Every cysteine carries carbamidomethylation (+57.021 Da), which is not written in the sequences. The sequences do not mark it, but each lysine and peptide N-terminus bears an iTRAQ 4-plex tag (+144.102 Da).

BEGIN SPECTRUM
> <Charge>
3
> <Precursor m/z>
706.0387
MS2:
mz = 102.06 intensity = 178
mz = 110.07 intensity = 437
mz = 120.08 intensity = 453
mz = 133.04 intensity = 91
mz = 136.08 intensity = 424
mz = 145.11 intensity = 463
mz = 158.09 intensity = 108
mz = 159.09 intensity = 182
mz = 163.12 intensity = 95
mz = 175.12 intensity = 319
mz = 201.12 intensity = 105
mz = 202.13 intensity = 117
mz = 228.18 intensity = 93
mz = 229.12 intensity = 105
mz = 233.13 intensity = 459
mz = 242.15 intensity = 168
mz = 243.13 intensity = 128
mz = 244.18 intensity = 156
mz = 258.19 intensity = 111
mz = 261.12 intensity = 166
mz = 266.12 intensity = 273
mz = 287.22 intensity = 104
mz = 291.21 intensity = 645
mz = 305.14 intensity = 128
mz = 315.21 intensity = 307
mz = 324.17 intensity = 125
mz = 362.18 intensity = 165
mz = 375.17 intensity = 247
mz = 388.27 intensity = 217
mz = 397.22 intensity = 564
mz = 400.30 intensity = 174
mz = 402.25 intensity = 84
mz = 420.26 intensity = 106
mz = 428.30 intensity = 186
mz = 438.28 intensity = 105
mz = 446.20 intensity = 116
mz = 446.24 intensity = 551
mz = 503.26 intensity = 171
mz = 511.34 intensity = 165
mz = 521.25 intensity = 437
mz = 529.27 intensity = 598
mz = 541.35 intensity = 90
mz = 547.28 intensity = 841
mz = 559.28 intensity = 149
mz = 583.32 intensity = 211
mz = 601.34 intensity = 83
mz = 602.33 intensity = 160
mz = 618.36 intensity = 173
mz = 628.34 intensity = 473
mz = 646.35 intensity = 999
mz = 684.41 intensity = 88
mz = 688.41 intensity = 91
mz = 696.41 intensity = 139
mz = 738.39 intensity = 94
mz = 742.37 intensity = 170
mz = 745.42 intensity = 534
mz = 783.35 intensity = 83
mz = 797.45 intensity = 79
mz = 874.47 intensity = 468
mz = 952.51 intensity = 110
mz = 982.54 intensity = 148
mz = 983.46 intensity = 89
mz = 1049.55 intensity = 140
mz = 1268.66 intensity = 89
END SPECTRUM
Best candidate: VSDTVVEPYNATLSVHQL, 0.99
Molecular formula: C91[13C]3H150N23[15N]O31
Calculated mass: 2115.0970 Da
Error: -1.3 ppm
Explained intensity: 61%
Cleavages seen: 11 of 17
Precursor neutral mass: 2115.094 Da
Ions assigned:
- E immonium, 102.06
- H immonium, 110.07
- Y immonium, 136.08
- intact tag, 145.11
- internal TV, 201.12
- internal VE, 229.12
- internal PY-CO, 233.13
- y2-H2O, 242.15
- y2-NH3, 243.13
- b1, 244.18
- internal PY, 261.12
- internal HQ, 266.12
- internal SVH, 324.17
- internal PYN, 375.17
- y3, 397.22
- internal PYNA, 446.20
- b3, 446.24
- b4-H2O, 529.27
- b4, 547.28
- y5, 583.32
- a5, 618.36
- b5-H2O, 628.34
- b5, 646.35
- y6, 696.41
- b6, 745.42
- y7, 797.45
- b7, 874.47
- y9, 982.54

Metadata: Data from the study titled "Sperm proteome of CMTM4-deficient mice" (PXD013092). Organism(s): Mus musculus. Sample details: material: sperm; itraq mix: Cmtm4 knockout and wild type. Digestion enzyme: trypsin. The instrument in this experiment was Q Exactive.